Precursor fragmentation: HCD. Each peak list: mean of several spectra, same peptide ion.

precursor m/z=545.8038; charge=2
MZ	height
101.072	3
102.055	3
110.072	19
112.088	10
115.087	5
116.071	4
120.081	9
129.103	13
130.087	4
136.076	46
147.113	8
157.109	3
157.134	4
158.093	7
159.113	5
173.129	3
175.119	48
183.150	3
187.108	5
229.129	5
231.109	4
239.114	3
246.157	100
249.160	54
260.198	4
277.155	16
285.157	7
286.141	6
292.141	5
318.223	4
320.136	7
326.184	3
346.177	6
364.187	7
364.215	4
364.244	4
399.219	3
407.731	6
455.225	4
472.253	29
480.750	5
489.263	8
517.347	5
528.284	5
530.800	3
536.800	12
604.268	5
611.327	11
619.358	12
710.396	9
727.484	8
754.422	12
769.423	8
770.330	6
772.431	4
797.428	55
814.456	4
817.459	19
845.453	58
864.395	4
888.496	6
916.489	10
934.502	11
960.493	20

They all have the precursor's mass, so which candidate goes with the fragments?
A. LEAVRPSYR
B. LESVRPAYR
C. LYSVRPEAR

C - LYSVRPEAR. A count of matched b and y ions gives 3 for A, 3 for B and 12 for C.

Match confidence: confident, 99%
What each peak is: 246.157 y2; 845.453 b7; 797.428 y7-NH3; 249.160 a2; 175.119 y1; 136.076 immonium Y; 472.253 y4; 960.493 y8-NH3; 817.459 a7; 277.155 b2; 536.800 p-H2O^2; 619.358 b5; 611.327 y5-NH3; 112.088 immonium R-NH3; 916.489 b8; 710.396 y6-NH3; 489.263 y8^2; 158.093 y1-NH3; 364.187 b3; 407.731 y7^2; 888.496 a8; 346.177 b3-H2O; 187.108 int SV; 229.129 y2-NH3; 480.750 y8-NH3^2; 159.113 int SV-CO; 455.225 y4-NH3; 814.456 y7; 364.215 y6^2; 102.055 immonium E; 157.109 y1-H2O; 399.219 y7-NH3^2